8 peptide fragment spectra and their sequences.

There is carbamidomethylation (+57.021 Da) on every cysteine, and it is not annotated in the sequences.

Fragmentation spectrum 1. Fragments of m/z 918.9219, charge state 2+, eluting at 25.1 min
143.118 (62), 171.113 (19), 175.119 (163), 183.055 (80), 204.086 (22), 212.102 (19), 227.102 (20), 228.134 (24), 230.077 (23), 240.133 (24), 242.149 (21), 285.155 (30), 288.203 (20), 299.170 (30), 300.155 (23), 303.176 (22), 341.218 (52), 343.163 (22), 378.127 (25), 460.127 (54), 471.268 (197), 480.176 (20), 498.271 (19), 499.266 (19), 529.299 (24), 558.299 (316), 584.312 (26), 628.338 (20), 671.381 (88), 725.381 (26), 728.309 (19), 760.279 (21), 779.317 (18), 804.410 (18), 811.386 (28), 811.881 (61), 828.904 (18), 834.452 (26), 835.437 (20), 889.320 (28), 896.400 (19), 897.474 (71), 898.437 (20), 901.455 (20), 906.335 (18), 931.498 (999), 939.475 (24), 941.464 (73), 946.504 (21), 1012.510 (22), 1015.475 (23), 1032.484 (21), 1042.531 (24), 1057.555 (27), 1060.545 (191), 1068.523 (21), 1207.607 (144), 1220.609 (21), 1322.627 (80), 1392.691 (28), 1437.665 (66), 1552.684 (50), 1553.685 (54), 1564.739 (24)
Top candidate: GLNDDDFEPYLSPQAR (0.99)
Cleavages seen: 12 of 15
Protein: YTH domain-containing family protein 2 (YTHDF2, Q9Y5A9)
Assigned peaks: 175.119 y1 +R, 471.268 y4 +PQA, 558.299 y5 +S, 671.381 y6 +L, 834.452 y7 +Y, 931.498 y8 +P, 1060.545 y9 +E, 1207.607 y10 +F, 1322.627 y11 +D, 1437.665 y12 +D, 1552.684 y13 +D, 171.113 b2 +GL, 285.155 b3 +N, 906.335 b8, 1042.531 y9-H2O, 760.279 b7-NH3, 889.320 b8-NH3, 143.118 a2, 227.102 internal EP, 228.134 internal LN, 230.077 internal ND, 343.163 internal LND, 378.127 internal DDF, 460.127 internal NDDD, 1553.685 y13 M+1

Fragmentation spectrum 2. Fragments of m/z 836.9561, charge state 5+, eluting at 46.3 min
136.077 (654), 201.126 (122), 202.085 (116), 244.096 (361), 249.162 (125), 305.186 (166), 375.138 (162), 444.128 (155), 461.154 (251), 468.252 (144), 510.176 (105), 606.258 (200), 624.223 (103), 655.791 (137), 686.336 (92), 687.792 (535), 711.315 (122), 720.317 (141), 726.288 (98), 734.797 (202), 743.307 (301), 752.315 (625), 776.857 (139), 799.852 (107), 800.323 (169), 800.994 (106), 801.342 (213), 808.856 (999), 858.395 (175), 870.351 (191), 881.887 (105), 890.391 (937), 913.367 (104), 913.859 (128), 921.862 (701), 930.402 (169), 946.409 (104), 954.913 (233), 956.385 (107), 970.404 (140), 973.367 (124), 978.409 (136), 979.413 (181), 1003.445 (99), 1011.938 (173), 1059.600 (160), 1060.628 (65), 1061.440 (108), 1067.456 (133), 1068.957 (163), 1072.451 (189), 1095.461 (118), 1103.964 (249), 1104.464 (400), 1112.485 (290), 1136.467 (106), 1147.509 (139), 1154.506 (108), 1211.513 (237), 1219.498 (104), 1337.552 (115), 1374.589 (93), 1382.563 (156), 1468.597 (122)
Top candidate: GKNYYFVSHDQMMQDISNNEYLEYGSHEDAM[Oxidation]YGTK (0.90)
Cleavages seen: 14 of 34
Protein: Peripheral plasma membrane protein CASK (CASK, O14936)
Assigned peaks: 305.186 y3 +GTK, 468.252 y4 +Y, 930.402 y8, 1067.456 y9 +H, 1154.506 y10 +S, 1211.513 y11 +G, 606.258 y11^2+, 1374.589 y12 +Y, 687.792 y12^2+, 752.315 y13^2+ +E, 808.856 y14^2+ +L, 890.391 y15^2+ +Y, 954.913 y16^2+ +E, 1011.938 y17^2+ +N, 1068.957 y18^2+ +N, 1112.485 y19^2+ +S, 720.317 b18^3+, 913.367 y8-NH3, 1136.467 y10-H2O, 1147.509 y11-CH4SO, 655.791 y12-CH4SO^2+, 743.307 y13-H2O^2+, 776.857 y14-CH4SO^2+, 799.852 y14-H2O^2+, 858.395 y15-CH4SO^2+, 881.887 y15-NH3^2+, 946.409 y16-NH3^2+, 1103.964 y19-NH3^2+, 201.126 internal IS, 202.085 internal SN, 244.096 internal DQ, 375.138 internal DQM, 136.077 immonium Y, 1104.464 y19-NH3^2+ M+1

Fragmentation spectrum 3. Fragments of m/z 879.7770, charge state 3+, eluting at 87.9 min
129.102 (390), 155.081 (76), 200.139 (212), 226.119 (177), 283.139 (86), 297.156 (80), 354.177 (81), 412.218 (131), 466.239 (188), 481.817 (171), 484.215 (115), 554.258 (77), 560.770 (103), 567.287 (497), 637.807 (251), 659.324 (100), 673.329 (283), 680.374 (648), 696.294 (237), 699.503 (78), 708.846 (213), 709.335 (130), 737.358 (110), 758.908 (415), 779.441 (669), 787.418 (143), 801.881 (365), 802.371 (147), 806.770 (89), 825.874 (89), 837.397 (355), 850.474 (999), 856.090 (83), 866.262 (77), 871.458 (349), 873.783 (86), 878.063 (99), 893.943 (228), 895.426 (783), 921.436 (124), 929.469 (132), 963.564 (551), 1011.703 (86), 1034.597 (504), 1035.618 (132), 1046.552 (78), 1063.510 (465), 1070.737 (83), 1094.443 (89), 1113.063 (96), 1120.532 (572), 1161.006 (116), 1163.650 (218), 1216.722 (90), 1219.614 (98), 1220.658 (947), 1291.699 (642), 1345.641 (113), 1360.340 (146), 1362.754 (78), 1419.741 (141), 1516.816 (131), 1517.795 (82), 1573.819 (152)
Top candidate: AKPDPGSGGQPAGPGAAGEALAVLTSFGR selected as M+1 (0.90)
Cleavages seen: 17 of 28
Protein: Extended synaptotagmin-1 (ESYT1, Q9BSJ8)
Assigned peaks: 466.239 y4, 567.287 y5 +T, 680.374 y6 +L, 779.441 y7 +V, 850.474 y8 +A, 963.564 y9 +L, 1034.597 y10 +A, 1163.650 y11 +E, 1220.658 y12 +G, 1291.699 y13 +A, 1362.754 y14 +A, 1419.741 y15 +G, 1516.816 y16 +P, 758.908 y16^2+, 1573.819 y17 +G, 787.418 y17^2+, 871.458 y19^2+ +PA, 1113.063 y25^2+, 200.139 b2 +AK, 412.218 b4 +PD, 895.426 b10, 1063.510 b12 +PA, 1120.532 b13 +G, 560.770 b13^2+, 637.807 b15^2+ +PG, 1345.641 b16 +A, 673.329 b16^2+, 708.846 b17^2+ +A, 737.358 b18^2+ +G, 801.881 b19^2+ +E, 837.397 b20^2+ +A, 893.943 b21^2+ +L, 929.469 b22^2+ +A, 873.783 precursor-NH3^3+, 155.081 internal PG, 226.119 internal QP, 283.139 internal GQP, 297.156 internal QPA, 354.177 internal GQPA, 484.215 internal PGSGGQ

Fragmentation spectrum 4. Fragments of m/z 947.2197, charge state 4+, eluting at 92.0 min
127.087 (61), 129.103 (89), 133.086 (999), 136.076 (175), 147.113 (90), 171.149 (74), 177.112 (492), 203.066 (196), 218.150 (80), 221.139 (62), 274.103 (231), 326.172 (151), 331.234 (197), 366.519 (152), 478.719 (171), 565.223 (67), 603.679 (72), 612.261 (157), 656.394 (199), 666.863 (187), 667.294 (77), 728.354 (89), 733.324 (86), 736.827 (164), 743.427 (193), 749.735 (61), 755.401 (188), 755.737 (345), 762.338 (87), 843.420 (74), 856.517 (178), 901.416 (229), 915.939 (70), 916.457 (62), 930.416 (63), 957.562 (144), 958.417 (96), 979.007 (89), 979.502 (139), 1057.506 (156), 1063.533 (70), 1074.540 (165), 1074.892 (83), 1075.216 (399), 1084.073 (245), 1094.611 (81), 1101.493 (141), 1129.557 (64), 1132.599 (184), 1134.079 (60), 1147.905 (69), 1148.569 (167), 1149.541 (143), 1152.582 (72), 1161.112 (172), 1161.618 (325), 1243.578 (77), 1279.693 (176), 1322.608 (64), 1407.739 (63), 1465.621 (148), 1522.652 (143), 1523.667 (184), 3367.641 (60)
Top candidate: SDAAGYPHATHDLEGPPLDAYSIQGQHTISPLDLAK (0.99)
Cleavages seen: 19 of 35
Protein: Poly(rC)-binding protein 1 (PCBP1, Q15365)
Assigned peaks: 147.113 y1 +K, 218.150 y2 +A, 331.234 y3 +L, 656.394 y6 +PLD, 743.427 y7 +S, 856.517 y8 +I, 957.562 y9 +T, 1094.611 y10 +H, 1279.693 y12 +GQ, 1407.739 y13 +Q, 979.007 y18^2+, 1084.073 y20^2+ +PL, 1132.599 y21^2+ +P, 755.401 y21^3+, 1161.112 y22^2+ +G, 1074.540 y30^3+, 1147.905 y32^3+ +GY, 203.066 b2 +SD, 274.103 b3 +A, 565.223 b6 +AGY, 612.261 b12^2+, 1465.621 b14 +LE, 733.324 b14^2+, 1522.652 b15 +G, 129.103 y1-H2O, 1152.582 y22-NH3^2+, 3367.641 y31-NH3, 326.172 internal PLD, 136.076 immonium Y, 755.737 y21^3+ M+1, 979.502 y18^2+ M+1, 1161.618 y22^2+ M+1, 1523.667 b15 M+1

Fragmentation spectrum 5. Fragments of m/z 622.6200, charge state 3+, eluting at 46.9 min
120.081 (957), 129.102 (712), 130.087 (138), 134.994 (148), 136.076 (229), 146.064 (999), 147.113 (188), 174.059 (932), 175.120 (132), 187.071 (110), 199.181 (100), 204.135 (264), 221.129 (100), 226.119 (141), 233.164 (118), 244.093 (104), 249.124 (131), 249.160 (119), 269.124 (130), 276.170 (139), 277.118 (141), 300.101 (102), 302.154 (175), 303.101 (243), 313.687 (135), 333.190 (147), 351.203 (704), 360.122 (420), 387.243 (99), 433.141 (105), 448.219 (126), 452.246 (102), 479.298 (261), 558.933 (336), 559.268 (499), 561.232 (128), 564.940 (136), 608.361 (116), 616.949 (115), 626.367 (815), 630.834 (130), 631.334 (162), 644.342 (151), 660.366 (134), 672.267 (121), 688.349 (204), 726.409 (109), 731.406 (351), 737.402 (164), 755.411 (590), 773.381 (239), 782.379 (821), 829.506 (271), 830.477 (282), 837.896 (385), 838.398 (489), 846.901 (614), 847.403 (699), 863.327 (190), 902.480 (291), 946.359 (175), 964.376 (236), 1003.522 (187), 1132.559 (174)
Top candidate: [Acetyl]-MEGMDKETFEFKFGK (0.99)
Cleavages seen: 14 of 14
Protein: E3 ubiquitin-protein ligase HECTD3 (HECTD3, Q5T447)
Assigned peaks: 147.113 y1 +K, 204.135 y2 +G, 351.203 y3 +F, 479.298 y4 +K, 626.367 y5 +F, 313.687 y5^2+, 755.411 y6 +E, 902.480 y7 +F, 1003.522 y8 +T, 1132.559 y9 +E, 630.834 y10^2+ +K, 688.349 y11^2+ +D, 782.379 y13^2+ +GM, 846.901 y14^2+ +E, 564.940 y14^3+, 174.059 b1 +[Acetyl]-M, 303.101 b2 +E, 360.122 b3 +G, 863.327 b7, 964.376 b8 +T, 129.102 y1-H2O, 130.087 y1-NH3, 333.190 y3-H2O, 737.402 y6-H2O, 773.381 y13-H2O^2+, 837.896 y14-H2O^2+, 946.359 b8-H2O, 146.064 a1, 616.949 precursor-NH3^3+, 187.071 internal EG, 221.129 internal TF-CO, 249.124 internal TF, 276.170 internal FK, 277.118 internal FE, 433.141 internal EGMD, 120.081 immonium F, 631.334 y10^2+ M+1, 838.398 y14-H2O^2+ M+1, 847.403 y14^2+ M+1

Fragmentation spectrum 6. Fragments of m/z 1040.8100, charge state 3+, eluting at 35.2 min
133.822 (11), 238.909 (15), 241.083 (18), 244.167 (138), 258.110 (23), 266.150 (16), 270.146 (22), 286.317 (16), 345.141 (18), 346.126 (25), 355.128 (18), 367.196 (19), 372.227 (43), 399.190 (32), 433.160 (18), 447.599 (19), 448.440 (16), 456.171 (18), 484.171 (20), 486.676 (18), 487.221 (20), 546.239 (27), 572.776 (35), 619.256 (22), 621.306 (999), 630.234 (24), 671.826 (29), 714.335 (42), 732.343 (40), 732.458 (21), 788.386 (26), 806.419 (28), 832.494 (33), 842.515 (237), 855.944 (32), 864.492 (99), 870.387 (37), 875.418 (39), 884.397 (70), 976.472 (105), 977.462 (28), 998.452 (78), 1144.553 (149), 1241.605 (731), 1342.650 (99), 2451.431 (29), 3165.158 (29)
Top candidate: ISSEESVSTVEEQENETPPATSSEAEQPK selected as M+1 (0.85)
Cleavages seen: 10 of 28
Protein: Heterochromatin protein 1-binding protein 3 (HP1BP3, Q5SSJ5)
Assigned peaks: 244.167 y2 +PK, 372.227 y3 +Q, 788.386 y7, 875.418 y8 +S, 976.472 y9 +T, 1144.553 y11 +PA, 572.776 y11^2+, 1241.605 y12 +P, 621.306 y12^2+, 1342.650 y13 +T, 671.826 y13^2+, 546.239 b5, 732.343 b7 +SV, 270.146 b3-H2O, 399.190 b4-H2O, 714.335 b7-H2O, 258.110 internal EQ, 266.150 internal PPA, 345.141 internal NET, 346.126 internal SEE, 367.196 internal TPPA, 433.160 internal SSEE

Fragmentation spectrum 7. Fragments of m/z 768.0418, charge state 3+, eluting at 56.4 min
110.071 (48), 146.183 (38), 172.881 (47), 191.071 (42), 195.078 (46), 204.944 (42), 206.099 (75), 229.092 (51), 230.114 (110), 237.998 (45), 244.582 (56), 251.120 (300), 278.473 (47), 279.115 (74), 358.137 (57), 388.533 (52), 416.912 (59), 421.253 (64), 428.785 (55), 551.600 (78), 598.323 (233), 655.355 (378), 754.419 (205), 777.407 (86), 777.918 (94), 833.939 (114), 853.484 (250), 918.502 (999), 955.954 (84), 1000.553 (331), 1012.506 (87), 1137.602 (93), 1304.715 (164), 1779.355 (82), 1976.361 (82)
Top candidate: MFNNELMADVHFVVGPPGATR (0.90)
Cleavages seen: 9 of 20
Protein: BTB/POZ domain-containing protein 6 (BTBD6, Q96KE9)
Assigned peaks: 598.323 y6, 655.355 y7 +G, 754.419 y8 +V, 853.484 y9 +V, 1000.553 y10 +F, 1137.602 y11 +H, 777.407 y15^2+, 833.939 y16^2+ +L, 1012.506 y19^2+ +NNE, 279.115 b2 +MF, 251.120 a2, 229.092 internal NN, 230.114 internal GAT, 358.137 internal NNE, 110.071 immonium H

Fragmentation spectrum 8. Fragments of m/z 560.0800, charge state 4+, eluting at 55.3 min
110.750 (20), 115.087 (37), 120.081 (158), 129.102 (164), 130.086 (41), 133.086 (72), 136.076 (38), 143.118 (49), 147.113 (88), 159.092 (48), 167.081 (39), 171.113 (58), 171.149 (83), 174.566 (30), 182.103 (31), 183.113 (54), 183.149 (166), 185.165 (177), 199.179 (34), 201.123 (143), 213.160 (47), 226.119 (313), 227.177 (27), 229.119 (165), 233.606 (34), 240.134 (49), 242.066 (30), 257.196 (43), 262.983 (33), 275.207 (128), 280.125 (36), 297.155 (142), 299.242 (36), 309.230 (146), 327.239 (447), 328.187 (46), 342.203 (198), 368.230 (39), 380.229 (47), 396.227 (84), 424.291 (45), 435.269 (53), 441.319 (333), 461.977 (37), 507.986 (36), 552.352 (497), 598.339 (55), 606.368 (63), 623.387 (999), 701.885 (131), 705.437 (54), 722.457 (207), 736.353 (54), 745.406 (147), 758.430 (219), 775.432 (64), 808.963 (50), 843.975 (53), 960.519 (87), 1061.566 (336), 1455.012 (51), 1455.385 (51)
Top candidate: KVVPQAVLDLLTWQELEKK (0.99)
Cleavages seen: 10 of 18
Protein: E3 ubiquitin-protein ligase HECTD3 (HECTD3, Q5T447)
Assigned peaks: 147.113 y1 +K, 275.207 y2 +K, 960.519 y7, 1061.566 y8 +T, 701.885 y11^2+ +DLL, 758.430 y12^2+ +L, 327.239 b3 +KVV, 424.291 b4 +P, 552.352 b5 +Q, 623.387 b6 +A, 722.457 b7 +V, 129.102 y1-H2O, 130.086 y1-NH3, 257.196 y2-H2O, 309.230 b3-H2O, 606.368 b6-NH3, 705.437 b7-NH3, 299.242 a3, 143.118 internal AV-CO, 171.113 internal AV, 185.165 internal VL-CO, 199.179 internal LL-CO, 201.123 internal LD-CO, 213.160 internal VL, 226.119 internal PQ, 227.177 internal LL, 229.119 internal LD, 297.155 internal PQA, 328.187 internal VLD, 342.203 internal LDL, 396.227 internal VPQA, 159.092 immonium W

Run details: Origin (species): Homo sapiens. Ions fragmented via HCD.